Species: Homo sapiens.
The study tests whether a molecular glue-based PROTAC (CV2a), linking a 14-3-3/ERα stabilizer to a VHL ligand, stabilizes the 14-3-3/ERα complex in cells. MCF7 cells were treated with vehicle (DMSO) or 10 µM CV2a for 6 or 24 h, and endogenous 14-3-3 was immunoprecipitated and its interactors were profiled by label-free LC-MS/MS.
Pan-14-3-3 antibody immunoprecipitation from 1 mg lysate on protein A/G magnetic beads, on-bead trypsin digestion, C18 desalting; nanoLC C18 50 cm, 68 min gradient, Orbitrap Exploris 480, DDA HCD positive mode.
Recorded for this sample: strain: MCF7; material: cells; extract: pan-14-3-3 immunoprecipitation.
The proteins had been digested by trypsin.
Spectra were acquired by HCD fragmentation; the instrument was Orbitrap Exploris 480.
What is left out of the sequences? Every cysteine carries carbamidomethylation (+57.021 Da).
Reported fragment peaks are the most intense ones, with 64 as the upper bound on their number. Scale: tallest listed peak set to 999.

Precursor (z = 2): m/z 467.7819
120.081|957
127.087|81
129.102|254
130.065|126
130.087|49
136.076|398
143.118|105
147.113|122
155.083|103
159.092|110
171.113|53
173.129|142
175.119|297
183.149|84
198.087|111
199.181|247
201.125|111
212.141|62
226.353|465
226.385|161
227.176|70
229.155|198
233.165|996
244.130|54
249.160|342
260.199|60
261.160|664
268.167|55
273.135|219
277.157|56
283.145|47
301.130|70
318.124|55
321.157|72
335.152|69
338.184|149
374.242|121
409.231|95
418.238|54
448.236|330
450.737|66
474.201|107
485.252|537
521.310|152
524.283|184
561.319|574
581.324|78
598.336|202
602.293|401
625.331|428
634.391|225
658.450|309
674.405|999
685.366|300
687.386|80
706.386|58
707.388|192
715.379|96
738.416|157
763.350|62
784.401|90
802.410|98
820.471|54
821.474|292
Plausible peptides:
1. LFIILCR, probability 99%
PTMs: only the fixed ones
Formula: C44H75N11O9S
Precursor error: +2.4 ppm
Share of listed intensity explained: 39%
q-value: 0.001
Source protein: Neurobeachin-like protein 2 (NBEAL2, Q6ZNJ1)
Residues: 84-90
Measured neutral mass: 933.549 Da
Order taken from the database: none
Annotated peaks: y5 (674.405); a2 (233.165); imm(F) (120.081); b2 (261.160); y4 (561.319); y3 (448.236); y1 (175.119); y6 (821.474); b3 (374.242); y2 (335.152); y2-NH3 (318.124)
Likely co-fragmented peptide: KPGGFDISLFYR, 3+, precursor 467.25. Ions: y2 (338.184); y3 (485.252); y4 (598.336); b6 (602.293); y5 (685.366); b7 (715.379); b8 (802.410)